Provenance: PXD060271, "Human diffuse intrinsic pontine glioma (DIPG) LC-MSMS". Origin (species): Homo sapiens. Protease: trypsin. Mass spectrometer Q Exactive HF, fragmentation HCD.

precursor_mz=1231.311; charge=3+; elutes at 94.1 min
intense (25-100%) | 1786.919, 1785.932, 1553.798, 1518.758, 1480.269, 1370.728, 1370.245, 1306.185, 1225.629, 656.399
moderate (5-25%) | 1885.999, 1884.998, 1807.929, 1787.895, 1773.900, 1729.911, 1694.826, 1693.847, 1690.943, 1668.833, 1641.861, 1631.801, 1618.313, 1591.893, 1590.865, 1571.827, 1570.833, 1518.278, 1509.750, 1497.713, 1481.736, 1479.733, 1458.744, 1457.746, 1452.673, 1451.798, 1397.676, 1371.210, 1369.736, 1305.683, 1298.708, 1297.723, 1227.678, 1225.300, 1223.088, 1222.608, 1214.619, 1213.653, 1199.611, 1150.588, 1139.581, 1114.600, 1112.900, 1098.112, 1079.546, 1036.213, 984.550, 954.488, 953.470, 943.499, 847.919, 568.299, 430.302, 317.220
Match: unknown